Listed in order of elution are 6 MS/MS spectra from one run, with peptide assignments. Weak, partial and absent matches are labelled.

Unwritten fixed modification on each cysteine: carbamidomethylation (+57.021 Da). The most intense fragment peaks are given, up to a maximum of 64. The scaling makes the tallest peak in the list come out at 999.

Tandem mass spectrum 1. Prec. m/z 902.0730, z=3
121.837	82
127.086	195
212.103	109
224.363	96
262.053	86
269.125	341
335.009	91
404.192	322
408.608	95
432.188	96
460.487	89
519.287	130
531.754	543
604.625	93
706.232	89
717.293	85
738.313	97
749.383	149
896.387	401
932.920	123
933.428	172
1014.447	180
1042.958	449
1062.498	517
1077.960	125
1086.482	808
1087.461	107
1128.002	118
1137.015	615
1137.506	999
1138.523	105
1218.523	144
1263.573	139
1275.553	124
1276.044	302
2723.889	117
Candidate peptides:
1. GPNYTSGYGTNSELSNPSETESERK - probable
Theoretical neutral mass: 2703.1896 Da
Residues the ladder does not order: G1-P2, G9-L14, S15-N16, P17-E19, T20-E21, S22-K25
Fragment ions:
mz,ion
127.086,a2
212.103,PN internal
269.125,b3
404.192,a4
432.188,b4
519.287,y4
531.754,y9^2+
749.383,y6
896.387,precursor-17^3+
932.920,y17^2+
933.428,y17^2+ iso1
1014.447,y18^2+
1042.958,y19^2+
1062.498,y9
1077.960,y20-17^2+
1086.482,y20^2+
1128.002,y21-18^2+
1137.015,y21^2+
1218.523,y22^2+
1263.573,y11
1275.553,y23^2+
1276.044,y23^2+ iso1

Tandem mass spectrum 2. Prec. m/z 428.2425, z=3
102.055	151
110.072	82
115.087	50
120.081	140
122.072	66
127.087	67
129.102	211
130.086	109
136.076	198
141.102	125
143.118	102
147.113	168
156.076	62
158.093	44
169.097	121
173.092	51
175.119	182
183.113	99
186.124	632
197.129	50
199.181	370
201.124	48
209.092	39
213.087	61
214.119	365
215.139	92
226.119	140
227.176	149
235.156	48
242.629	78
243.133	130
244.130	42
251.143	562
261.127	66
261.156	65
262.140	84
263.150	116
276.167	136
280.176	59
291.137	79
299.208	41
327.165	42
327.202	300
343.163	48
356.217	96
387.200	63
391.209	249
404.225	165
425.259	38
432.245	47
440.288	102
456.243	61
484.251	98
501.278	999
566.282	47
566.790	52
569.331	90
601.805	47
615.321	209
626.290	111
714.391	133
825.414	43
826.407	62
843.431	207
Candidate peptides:
1. NVLIEVNPQTR - confident
Theoretical neutral mass: 1281.7041 Da
Residues the ladder does not order: N1-V2
Fragment ions:
mz,ion
102.055,E immonium
158.093,y1-17
175.119,y1
186.124,a2
199.181,LI-28 internal
214.119,b2
215.139,IE-28 internal
226.119,PQ internal
227.176,LI internal
242.629,y4-17^2+
243.133,IE internal
251.143,y4^2+
276.167,y2
299.208,a3
327.165,PQT internal
327.202,b3
343.163,EVN internal
356.217,LIE internal
387.200,y3-17
404.225,y3
440.288,b4
456.243,IEVN internal
484.251,y4-17
501.278,y4
569.331,b5
615.321,y5
714.391,y6
825.414,y7-18
826.407,y7-17
843.431,y7

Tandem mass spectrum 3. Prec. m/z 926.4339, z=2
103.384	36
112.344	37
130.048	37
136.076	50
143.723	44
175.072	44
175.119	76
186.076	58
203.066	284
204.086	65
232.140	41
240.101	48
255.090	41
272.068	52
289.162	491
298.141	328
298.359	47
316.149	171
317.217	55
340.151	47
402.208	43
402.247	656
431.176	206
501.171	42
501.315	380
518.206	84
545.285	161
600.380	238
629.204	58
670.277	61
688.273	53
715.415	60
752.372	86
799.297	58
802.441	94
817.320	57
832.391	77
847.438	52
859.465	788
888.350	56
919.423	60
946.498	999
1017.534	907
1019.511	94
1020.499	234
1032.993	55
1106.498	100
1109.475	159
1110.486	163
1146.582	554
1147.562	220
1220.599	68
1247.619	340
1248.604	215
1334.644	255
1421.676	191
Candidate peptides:
1. DSLDSSTEASGSDVVLGGR - confident
Theoretical neutral mass: 1850.8494 Da
Residues the ladder does not order: D1-S2
Fragment ions:
mz,ion
175.072,a2
175.119,y1
203.066,b2
232.140,y2
289.162,y3
298.141,b3-18
316.149,b3
402.247,y4
431.176,b4
501.315,y5
518.206,b5
600.380,y6
688.273,b7-18
715.415,y7
802.441,y8
817.320,b8-18
859.465,y9
888.350,b9-18
946.498,y10
1017.534,y11
1146.582,y12
1247.619,y13
1334.644,y14
1421.676,y15

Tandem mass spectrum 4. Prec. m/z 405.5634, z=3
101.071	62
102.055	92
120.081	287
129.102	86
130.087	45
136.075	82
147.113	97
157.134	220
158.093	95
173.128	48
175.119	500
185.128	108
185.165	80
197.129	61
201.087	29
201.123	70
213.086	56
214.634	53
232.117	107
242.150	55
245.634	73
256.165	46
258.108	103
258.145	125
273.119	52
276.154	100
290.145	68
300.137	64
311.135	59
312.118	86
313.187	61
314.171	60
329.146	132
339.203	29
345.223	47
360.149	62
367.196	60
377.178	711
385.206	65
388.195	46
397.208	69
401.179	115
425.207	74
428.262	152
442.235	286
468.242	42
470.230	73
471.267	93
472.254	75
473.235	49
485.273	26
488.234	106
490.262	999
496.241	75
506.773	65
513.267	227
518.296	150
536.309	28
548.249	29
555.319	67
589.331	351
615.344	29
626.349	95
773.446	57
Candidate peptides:
1. ALQEALVLSDR - confident
Theoretical neutral mass: 1213.6667 Da
Residues the ladder does not order: A1-L2
Fragment ions:
mz,ion
101.071,Q immonium
102.055,E immonium
157.134,a2
158.093,y1-17
173.128,LS-28 internal
175.119,y1
185.128,b2
201.087,EA internal
201.123,LS internal
242.150,LQ internal
245.634,y4^2+
258.108,QE internal
273.119,y2-17
290.145,y2
311.135,QEA-18 internal
313.187,b3
314.171,EAL internal
329.146,QEA internal
360.149,y3-17
377.178,y3
425.207,b4-17
472.254,y4-18
473.235,y4-17
485.273,a5
490.262,y4
496.241,b5-17
506.773,y9-18^2+
513.267,b5
589.331,y5
626.349,b6
773.446,y7

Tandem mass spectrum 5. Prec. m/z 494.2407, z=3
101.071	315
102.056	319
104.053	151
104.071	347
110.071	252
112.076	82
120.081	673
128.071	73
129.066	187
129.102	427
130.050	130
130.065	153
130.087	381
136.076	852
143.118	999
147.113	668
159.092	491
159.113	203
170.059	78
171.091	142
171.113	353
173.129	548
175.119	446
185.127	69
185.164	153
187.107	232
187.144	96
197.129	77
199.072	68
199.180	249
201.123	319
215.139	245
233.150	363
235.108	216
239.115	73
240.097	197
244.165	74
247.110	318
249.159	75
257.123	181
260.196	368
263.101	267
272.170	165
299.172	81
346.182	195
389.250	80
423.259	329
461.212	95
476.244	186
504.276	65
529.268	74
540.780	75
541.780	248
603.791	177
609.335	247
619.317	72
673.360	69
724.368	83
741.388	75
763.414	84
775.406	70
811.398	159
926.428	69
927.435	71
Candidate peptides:
1. GLQQQN[Deamidated]SDWYLK - likely
2. GLQQQ[Deamidated]NSDWYLK - unlikely
3. GLQQ[Deamidated]QNSDWYLK - unlikely
These differ only in where the modification sits.
Fragment ions for the first candidate:
mz,ion
101.071,Q immonium
129.102,y1-18
130.087,y1-17
136.076,Y immonium
143.118,a2
147.113,y1
159.092,W immonium
171.113,b2
260.196,y2
299.172,b3
423.259,y3
609.335,y4
724.368,y5
811.398,y6
926.428,y7
927.435,y7 iso1

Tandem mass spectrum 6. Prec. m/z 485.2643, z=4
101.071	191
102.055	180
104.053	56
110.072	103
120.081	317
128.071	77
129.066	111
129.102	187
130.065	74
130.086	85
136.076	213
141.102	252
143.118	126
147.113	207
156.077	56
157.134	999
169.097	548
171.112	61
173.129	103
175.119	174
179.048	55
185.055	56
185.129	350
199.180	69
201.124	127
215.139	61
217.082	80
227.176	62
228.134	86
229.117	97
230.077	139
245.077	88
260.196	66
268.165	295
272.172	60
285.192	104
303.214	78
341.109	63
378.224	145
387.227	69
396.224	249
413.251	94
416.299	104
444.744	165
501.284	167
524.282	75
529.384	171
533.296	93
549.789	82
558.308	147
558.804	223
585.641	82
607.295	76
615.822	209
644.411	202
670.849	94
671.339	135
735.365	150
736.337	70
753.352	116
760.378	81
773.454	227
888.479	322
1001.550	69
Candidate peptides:
1. ALPAVQQN[Deamidated]NLDEDLIRK - likely
2. ALPAVQQNN[Deamidated]LDEDLIRK - unlikely
These differ only in where the modification sits.
Fragment ions for the first candidate:
mz,ion
101.071,Q immonium
102.055,E immonium
129.102,y1-18
130.086,y1-17
141.102,PA-28 internal
143.118,AV-28 internal
147.113,y1
157.134,a2
169.097,PA internal
171.112,AV internal
185.129,b2
199.180,LI-28 internal
201.124,LD-28 internal
217.082,DE-28 internal
227.176,LI internal
228.134,VQ internal
229.117,LD internal
230.077,N[Deamidated]N internal
245.077,DE internal
268.165,PAV internal
303.214,y2
378.224,y6-18^2+
387.227,y6^2+
396.224,PAVQ internal
416.299,y3
444.744,y7^2+
501.284,y8^2+
524.282,PAVQQ internal
529.384,y4
549.789,y9-17^2+
558.308,y9^2+
615.822,y10^2+
644.411,y5
670.849,y11-18^2+
671.339,y11-17^2+
735.365,y12-17^2+
773.454,y6
888.479,y7

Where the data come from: This sample is of Homo sapiens origin. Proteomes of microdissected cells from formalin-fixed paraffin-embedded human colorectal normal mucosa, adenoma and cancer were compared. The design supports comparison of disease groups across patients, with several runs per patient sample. Sample conditions: material: colorectal tissue, microdissected cells (FFPE); clinical group: cancer. Protease used: trypsin. Fragmentation was done with HCD.